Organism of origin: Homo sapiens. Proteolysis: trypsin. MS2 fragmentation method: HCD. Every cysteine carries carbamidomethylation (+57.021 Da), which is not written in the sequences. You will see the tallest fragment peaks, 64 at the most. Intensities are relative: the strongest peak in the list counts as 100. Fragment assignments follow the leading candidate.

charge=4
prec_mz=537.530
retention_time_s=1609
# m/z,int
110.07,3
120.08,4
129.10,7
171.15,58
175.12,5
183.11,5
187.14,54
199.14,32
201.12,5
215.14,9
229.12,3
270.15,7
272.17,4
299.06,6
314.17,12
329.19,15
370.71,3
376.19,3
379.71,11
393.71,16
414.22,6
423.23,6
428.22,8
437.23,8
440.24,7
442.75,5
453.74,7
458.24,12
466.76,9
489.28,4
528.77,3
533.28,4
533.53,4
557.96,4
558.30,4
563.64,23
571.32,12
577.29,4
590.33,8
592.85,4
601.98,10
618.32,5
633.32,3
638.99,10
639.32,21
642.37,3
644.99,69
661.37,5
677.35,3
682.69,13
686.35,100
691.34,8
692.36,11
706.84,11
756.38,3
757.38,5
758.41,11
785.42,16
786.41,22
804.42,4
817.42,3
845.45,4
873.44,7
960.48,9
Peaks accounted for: 175.12: y1, 440.24: y3, 577.29: y4, 691.34: y5, 804.42: y6, 466.76: y7++, 563.64: y13+++, 601.98: y14+++, 644.99: y15+++, 682.69: y16+++, 215.14: b2, 187.14: a2, 110.07: H immonium
First choice: TLEDLRKN[Deamidated]EDKLNHHQR (prob. 0.90) / TLEDLRKNEDKLNHHQR isolated at M+1 (prob. 0.10)
The 1 Da shift has two readings: isotope or deamidation.
Modifications: deamidation on N8; Calculated mass: 2146.0879 Da; Share of listed intensity explained: 29%; Protein: DNA polymerase beta (POLB, P06746); Position in protein: 121-137; Protein's organism: Homo sapiens; Order not shown by the fragments: L5-D10, H15-Q16